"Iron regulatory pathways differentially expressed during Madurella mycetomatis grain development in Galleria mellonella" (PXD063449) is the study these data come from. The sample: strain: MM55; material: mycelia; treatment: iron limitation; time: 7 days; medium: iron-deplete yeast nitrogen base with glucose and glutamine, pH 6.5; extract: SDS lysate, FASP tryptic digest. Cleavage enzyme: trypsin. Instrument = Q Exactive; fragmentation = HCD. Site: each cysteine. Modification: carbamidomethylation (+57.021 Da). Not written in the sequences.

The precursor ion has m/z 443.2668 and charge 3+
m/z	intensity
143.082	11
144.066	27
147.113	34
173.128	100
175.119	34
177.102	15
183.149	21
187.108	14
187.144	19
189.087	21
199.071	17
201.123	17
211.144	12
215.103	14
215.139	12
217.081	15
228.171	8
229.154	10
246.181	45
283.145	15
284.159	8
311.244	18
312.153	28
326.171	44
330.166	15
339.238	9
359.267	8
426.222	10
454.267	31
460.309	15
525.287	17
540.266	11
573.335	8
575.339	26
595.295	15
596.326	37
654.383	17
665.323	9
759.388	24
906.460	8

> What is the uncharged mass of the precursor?
From (m/z − 1.00728) × 3 we get 1326.779 Da.

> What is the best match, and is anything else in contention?
1. SIKPLDVDTIVK	very high, 99%

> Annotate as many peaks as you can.
147.11: y1+, 246.18: y2+, 359.27: y3+, 460.31: y4+, 575.34: y5+, 201.12: b2+, 654.38: b6+, 228.17: y2-H2O+, 229.15: y2-NH3+, 173.13: a2+, 312.15: internal-DTI-H2O, 326.17: internal-PLD, 330.17: internal-DTI, 339.24: internal-IKP, 454.27: internal-KPLD, 540.27: internal-PLDVD
Likely interfering peptide: DTGFFYAVNHR, 3+, precursor 442.88. Ions: 175.12: y1+, 217.08: b2+, 426.22: y3+, 525.29: y4+, 596.33: y5+, 759.39: y6+, 906.46: y7+